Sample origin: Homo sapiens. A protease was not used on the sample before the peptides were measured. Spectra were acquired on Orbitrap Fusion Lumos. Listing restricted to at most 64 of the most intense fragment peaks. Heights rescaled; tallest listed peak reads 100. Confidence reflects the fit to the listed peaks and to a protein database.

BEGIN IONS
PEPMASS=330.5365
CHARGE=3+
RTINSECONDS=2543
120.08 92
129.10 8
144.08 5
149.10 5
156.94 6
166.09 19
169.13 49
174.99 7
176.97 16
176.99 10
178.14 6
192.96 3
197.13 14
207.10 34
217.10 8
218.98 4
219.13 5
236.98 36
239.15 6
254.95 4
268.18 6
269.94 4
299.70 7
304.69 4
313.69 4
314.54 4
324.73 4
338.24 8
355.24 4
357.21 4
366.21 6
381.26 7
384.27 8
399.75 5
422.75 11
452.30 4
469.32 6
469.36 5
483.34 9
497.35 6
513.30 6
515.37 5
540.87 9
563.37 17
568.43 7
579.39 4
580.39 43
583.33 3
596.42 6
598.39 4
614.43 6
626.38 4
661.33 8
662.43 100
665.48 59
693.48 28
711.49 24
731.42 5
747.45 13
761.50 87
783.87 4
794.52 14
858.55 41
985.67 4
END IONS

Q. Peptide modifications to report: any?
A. Negative.

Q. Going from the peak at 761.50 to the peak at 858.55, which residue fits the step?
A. They sit 97.05 apart, and that matches proline (P) (residue mass 97.05).

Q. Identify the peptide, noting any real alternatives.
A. MPVVRKIF
Confidence: 99%

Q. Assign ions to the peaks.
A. y5 662.43, imm F 120.08, y6 761.50, int PVVRK 580.39, y7 858.55, int PVVRKI 693.48, y1 166.09, y4 563.37, int VVRK 483.34, int VRK 384.27, y6^2 381.26, int VRKI 497.35, int PVVR 452.30, int VVR 355.24, b5 583.33

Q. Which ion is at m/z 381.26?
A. The ion at m/z 381.26 is y6^2, corresponding to the last 6 residues (VVRKIF), charge 2+.

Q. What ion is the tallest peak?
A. At m/z 662.43 the ion is y5, which denotes the last 5 residues (VRKIF), charge 1+.